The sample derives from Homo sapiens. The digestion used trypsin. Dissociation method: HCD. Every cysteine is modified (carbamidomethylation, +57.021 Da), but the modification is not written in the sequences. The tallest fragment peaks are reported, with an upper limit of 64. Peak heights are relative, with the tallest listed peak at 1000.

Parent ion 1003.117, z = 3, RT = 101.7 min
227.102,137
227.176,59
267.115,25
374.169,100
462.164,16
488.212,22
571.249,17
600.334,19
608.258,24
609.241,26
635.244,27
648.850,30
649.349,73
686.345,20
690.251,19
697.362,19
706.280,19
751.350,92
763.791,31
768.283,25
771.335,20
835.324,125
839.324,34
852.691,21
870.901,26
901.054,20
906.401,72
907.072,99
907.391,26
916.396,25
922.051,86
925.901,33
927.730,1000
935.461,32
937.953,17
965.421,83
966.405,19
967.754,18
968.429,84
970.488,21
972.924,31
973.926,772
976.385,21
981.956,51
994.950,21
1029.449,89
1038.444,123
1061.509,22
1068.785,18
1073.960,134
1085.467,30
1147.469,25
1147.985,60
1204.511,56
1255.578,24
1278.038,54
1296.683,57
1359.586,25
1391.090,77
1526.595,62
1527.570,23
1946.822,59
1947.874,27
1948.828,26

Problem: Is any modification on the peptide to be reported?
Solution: Yes, this peptide has oxidation on M7.

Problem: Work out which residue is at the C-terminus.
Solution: That is arginine (R).

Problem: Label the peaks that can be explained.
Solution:
mz,ion
608.258,y4
768.283,y5
839.324,y6
976.385,y7
690.251,y10++
1526.595,y11
763.791,y11++
1946.822,y15
973.926,y15++
1038.444,y16++
1073.960,y17++
1147.469,y18++
1204.511,y19++
1278.038,y20++
1391.090,y22++
927.730,y22+++
227.176,b2
600.334,b5
1061.509,b9
1255.578,b11
916.396,y14-H2O++
965.421,y15-NH3++
1029.449,y16-H2O++
697.362,b6-NH3
227.102,int(PE)
374.169,int(PEF)
462.164,int(NM(+15.99)AE)
488.212,int(PEFN)
635.244,int(PEFNM(+15.99))
706.280,int(PEFNM(+15.99)A)

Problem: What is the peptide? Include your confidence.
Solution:
1. LLPEFNM(+15.99)AEPPLIFECNHACSCWR (prob. 99%)